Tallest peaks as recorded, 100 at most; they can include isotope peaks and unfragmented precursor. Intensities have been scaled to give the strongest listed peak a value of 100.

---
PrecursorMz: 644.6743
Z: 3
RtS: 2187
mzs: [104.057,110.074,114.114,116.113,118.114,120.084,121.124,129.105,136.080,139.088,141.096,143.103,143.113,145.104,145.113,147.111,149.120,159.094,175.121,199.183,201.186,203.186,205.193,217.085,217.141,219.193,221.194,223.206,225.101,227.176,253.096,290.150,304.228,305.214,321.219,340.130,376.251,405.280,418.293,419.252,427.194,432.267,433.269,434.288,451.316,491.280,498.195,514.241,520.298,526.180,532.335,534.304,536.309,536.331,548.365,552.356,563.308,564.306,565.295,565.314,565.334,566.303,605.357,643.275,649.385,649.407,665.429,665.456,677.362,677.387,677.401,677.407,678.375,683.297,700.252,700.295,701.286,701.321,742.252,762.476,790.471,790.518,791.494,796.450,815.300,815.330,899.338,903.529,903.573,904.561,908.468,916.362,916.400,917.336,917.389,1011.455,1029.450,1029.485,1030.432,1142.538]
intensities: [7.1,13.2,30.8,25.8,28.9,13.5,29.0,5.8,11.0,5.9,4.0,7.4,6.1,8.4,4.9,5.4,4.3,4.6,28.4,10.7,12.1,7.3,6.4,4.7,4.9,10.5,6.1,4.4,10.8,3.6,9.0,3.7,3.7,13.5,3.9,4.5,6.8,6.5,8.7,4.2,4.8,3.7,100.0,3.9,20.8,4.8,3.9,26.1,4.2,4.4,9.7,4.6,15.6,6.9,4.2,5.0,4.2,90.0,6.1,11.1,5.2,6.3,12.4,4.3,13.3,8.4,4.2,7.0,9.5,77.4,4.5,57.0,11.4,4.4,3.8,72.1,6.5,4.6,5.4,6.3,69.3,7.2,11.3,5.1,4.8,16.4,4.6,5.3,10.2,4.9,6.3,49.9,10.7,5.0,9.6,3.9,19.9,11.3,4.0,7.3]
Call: (itraq8)-QMLIIITDGESHDR (almost certain)
Modified residues: an iTRAQ 8-plex tag on the N-terminus
Chemical formula: C75[13C]7H138N23[15N]O27S
Monoisotopic mass: 1931.0089 Da
Protein match: VWFA domain-containing protein (COL6A6, A0ABI7ZNB0)
Protein positions: 914-927
Taxon: Felis catus
Order not shown by the fragments: G9-E10, S11-H12
Identified fragments: 175.121 = y1 | 290.150 = y2 | 514.241 = y4 | 700.295 = y6 | 815.330 = y7 | 916.362 = y8 | 1029.450 = y9 | 1142.538 = y10 | 433.269 = b1 | 564.306 = b2 | 677.401 = b3 | 790.471 = b4 | 903.573 = b5 | 899.338 = y8-NH3 | 1011.455 = y9-H2O | 405.280 = a1 | 536.309 = a2 | 649.407 = a3 | 227.176 = int(LI) | 110.074 = imm(H) | 305.214 = tag ion | 114.114 = reporter ion | 116.113 = reporter ion | 118.114 = reporter ion | 565.314 = b2 isotope

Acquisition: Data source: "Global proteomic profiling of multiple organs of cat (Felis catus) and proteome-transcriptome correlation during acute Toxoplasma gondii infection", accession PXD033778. The sample under study is from Felis catus. Experimental condition: time: 7 days post-infection. Proteins were cut into peptides with trypsin. The mass spectrometer was TripleTOF 5600.